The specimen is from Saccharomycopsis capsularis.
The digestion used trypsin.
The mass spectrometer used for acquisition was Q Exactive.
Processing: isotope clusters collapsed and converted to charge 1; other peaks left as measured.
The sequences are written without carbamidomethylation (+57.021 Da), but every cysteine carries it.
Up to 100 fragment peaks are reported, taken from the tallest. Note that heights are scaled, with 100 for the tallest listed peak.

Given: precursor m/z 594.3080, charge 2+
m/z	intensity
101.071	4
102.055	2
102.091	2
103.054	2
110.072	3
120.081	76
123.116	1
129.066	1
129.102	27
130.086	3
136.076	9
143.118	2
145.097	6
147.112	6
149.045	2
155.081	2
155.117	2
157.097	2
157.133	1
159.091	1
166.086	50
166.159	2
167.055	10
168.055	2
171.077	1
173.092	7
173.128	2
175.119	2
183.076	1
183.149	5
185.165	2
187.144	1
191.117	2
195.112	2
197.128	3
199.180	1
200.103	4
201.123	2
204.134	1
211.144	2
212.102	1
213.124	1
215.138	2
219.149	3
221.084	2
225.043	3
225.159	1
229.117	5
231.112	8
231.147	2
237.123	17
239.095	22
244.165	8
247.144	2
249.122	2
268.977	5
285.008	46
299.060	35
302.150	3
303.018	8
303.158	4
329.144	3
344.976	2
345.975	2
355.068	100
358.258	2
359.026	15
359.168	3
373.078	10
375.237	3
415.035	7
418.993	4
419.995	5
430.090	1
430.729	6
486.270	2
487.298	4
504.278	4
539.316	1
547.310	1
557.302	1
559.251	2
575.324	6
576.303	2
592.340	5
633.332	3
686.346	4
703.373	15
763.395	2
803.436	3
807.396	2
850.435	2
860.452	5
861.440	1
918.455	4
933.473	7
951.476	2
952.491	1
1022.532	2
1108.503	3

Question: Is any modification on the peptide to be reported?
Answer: No, there is none to report.

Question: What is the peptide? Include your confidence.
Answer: KFVEAQFTAF (0.99)

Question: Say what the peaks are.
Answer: 101.07 imm(Q) | 102.06 imm(E) | 120.08 imm(F) | 166.09 y1 | 237.12 y2 | 329.14 int. EAQ | 375.24 b3 | 486.27 b4-H2O | 504.28 b4 | 557.30 b5-H2O | 575.32 b5 | 686.35 b6-NH3 | 703.37 b6 | 850.44 b7 | 933.47 b8-H2O | 951.48 b8 | 1022.53 b9

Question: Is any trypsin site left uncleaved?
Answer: Count: 1. Location: after K1.

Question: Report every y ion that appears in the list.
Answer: y1 and y2.

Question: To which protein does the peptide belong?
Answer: glucan 1,3-beta-glucosidase (DASC09_005440, A0AAV5QES0, Saccharomycopsis crataegensis), residues 499 to 508.

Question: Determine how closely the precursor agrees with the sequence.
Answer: Taking 594.3084 as the calculated m/z, the error equals -0.7 ppm.